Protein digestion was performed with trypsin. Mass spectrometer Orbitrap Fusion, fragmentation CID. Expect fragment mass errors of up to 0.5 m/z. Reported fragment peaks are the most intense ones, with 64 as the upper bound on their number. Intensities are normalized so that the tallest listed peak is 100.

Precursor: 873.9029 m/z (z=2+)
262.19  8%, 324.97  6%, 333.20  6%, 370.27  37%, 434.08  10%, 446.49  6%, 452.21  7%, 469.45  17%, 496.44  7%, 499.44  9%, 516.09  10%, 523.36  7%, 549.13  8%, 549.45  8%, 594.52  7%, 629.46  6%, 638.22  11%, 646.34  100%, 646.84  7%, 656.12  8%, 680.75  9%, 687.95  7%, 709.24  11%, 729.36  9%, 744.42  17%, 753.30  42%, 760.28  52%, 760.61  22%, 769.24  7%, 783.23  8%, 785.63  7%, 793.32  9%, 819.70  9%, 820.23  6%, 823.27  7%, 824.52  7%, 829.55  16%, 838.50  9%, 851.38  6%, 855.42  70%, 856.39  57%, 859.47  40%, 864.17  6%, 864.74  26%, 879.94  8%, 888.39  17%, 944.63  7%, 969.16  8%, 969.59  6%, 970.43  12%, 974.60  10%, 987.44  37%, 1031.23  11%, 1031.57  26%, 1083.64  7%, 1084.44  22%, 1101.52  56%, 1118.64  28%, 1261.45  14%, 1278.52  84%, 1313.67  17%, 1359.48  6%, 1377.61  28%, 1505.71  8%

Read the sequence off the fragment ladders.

The precursor appears at m/z 873.9029 with charge 2+; its neutral mass is 1745.791 Da.

Starting from water plus a proton (19.018), the y series reads from the C-terminus:
y2 262.19: +243.17 = maybe D + K/Q, or E + N, or G + W, or R + S; order not shown
y3 333.20: +71.01 = A
y5 549.45: +216.25 = maybe D + T, or E + S; order not shown
y6 646.34: +96.89 = P
y7 760.28: +113.94 = N
y8 859.47: +99.19 = V
y9 974.60: +115.13 = D
y10 1031.57: +56.97 = G
y11 1118.64: +87.07 = S
y12 1278.52: +159.88 = C(+57.02)
y13 1377.61: +99.09 = V
y14 1505.71: +128.10 = K/Q
Intact peptide (MH+) less the final y ion: 241.09 = maybe K/Q + L/I; order not shown

Reading the b ions from the N-terminus, with a proton (1.007) as the start:
b ion 370.27: +369.26 = a gap, left open
b ion 469.45: +99.18 = V
b ion 888.39: +418.94 = a gap, left open
b ion 987.44: +99.05 = V
b ion 1101.52: +114.08 = N
b ion 1313.67: +212.15 = maybe D + P, or L/I + V; order not shown

Joining the ladders at b 1313.67 and y 549.45: 115.31 = D
Joining the ladders at b 1313.67 and y 333.20: 100.94 = T

What the steps support is {241.09}(K/Q)VC[+57.0215]SGDVNPDTA{243.17}; they leave the rest open.

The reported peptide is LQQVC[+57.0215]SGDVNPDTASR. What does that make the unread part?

LQ weighs 241.143, for the gap of 241.09.
SR weighs 243.133, for the gap of 243.17.
Peptide mass: 1745.800 Da (calculated).

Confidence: 99%
Ions assigned:
m/z 262.19: y2
m/z 333.20: y3
m/z 370.27: b3
m/z 452.21: b4-NH3
m/z 469.45: b4
m/z 549.45: y5
m/z 646.34: y6
m/z 744.42: y14-H2O++
m/z 753.30: y14++
m/z 760.28: y7
m/z 859.47: y8
m/z 864.74: prec-H2O++
m/z 888.39: b8
m/z 969.59: b9-H2O
m/z 970.43: b9-NH3
m/z 974.60: y9
m/z 987.44: b9
m/z 1031.57: y10
m/z 1083.64: b10-H2O
m/z 1084.44: b10-NH3
m/z 1101.52: b10
m/z 1118.64: y11
m/z 1261.45: y12-NH3
m/z 1278.52: y12
m/z 1313.67: b12
m/z 1359.48: y13-H2O
m/z 1377.61: y13
m/z 1505.71: y14